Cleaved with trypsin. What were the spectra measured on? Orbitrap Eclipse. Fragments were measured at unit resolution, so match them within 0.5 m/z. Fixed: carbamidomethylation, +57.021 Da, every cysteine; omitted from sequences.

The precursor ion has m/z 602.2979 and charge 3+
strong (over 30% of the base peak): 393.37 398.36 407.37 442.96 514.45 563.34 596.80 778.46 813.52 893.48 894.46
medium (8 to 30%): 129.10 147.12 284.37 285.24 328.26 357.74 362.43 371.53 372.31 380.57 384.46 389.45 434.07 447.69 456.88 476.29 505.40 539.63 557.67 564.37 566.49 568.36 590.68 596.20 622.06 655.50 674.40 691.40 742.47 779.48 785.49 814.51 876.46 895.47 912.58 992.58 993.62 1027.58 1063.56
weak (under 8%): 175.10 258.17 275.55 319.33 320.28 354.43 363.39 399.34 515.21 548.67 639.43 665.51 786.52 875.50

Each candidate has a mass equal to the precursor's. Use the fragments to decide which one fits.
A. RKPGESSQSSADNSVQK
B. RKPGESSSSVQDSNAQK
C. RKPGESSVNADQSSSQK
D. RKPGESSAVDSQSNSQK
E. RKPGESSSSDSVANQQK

Which one? D, RKPGESSAVDSQSNSQK.

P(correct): 99%
Peak labels:
| m/z | ion |
|---|---|
| 147.12 | y1 |
| 362.43 | y3 |
| 476.29 | y4 |
| 563.34 | y5 |
| 691.40 | y6 |
| 778.46 | y7 |
| 893.48 | y8 |
| 992.58 | y9 |
| 1063.56 | y10 |
| 285.24 | b2 |
| 568.36 | b5 |
| 655.50 | b6 |
| 328.26 | b6^2+ |
| 742.47 | b7 |
| 813.52 | b8 |
| 407.37 | b8^2+ |
| 912.58 | b9 |
| 456.88 | b9^2+ |
| 1027.58 | b10 |
| 514.45 | b10^2+ |
| 622.06 | b12^2+ |
| 665.51 | b13^2+ |
| 258.17 | y2-17 |
| 674.40 | y6-17 |
| 875.50 | y8-18 |
| 876.46 | y8-17 |
| 398.36 | b8-18^2+ |
| 354.43 | a3 |
| 129.10 | a1 or y1-18 |
| 564.37 | y5 isotope |
| 779.48 | y7 isotope |
| 814.51 | b8 isotope |
| 894.46 | y8 isotope |
| 993.62 | y9 isotope |